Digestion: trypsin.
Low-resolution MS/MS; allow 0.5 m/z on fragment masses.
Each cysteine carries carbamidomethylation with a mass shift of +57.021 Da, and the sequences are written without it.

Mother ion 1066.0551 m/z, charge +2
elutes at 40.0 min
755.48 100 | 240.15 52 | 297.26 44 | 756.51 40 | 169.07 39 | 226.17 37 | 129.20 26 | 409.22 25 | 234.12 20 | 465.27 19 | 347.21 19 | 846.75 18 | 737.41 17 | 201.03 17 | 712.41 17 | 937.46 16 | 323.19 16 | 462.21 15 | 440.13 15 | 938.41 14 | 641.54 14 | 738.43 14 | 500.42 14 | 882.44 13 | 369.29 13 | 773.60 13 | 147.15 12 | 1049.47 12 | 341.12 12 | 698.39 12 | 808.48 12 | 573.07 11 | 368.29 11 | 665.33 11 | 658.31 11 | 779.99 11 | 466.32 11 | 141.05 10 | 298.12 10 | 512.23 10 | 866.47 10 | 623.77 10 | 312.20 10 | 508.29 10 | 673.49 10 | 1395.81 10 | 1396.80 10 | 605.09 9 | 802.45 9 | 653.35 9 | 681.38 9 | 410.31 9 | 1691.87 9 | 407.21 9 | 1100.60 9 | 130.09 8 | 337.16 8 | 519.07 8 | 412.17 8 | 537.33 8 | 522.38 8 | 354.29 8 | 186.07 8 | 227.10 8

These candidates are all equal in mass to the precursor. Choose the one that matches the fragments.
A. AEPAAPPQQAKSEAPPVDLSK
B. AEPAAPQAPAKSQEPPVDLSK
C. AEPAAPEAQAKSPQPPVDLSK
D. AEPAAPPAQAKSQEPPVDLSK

Answer: B

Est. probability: 99%
What each peak is: 147.15 y1, 234.12 y2, 347.21 y3, 462.21 y4, 658.31 y6, 755.48 y7, 1395.81 y13, 698.39 y13(2+), 1691.87 y16, 882.44 y17(2+), 201.03 b2, 298.12 b3, 369.29 b4, 440.13 b5, 537.33 b6, 665.33 b7, 866.47 y8-H2O, 341.12 a4, 412.17 a5, 737.41 y7-H2O or b15(2+), 756.51 y7 13C, 1396.80 y13 13C